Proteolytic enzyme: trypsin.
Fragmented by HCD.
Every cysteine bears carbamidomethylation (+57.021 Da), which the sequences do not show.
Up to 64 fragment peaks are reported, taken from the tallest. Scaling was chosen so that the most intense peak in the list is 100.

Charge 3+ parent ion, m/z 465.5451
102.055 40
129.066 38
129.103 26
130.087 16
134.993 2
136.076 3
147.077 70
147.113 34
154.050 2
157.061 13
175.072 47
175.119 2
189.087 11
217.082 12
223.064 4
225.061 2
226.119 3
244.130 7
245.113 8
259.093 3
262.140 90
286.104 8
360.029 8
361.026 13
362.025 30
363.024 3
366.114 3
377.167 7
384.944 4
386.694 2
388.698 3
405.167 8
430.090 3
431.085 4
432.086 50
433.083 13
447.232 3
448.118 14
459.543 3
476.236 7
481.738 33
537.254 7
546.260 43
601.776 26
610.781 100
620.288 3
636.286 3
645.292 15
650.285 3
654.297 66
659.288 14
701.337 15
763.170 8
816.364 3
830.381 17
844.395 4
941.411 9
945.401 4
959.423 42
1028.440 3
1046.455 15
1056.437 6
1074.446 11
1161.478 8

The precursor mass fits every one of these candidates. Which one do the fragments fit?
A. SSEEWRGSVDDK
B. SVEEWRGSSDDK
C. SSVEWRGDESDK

The answer is SSEEWRGSVDDK, option A. Matched b and y fragment ions: 12 for A, 6 for B and 6 for C.

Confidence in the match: 99%
Fragment assignments: Imm-E (102.06), y1-H2O (129.10), y1-NH3 (130.09), a2 (147.08), y1 (147.11), b2-H2O (157.06), b2 (175.07), y3 2+ (189.09), internal SE (217.08), y2-H2O (244.13), y2-NH3 (245.11), internal EE (259.09), y2 (262.14), b3-H2O (286.10), y3 (377.17), y7 2+ (388.70), precursor-H2O 3+ (459.54), y4 (476.24), y8 2+ (481.74), y9-H2O 2+ (537.25), y9 2+ (546.26), y10-H2O 2+ (601.78), y10 2+ (610.78), y6 (620.29), y11-H2O 2+ (645.29), y11 2+ (654.30)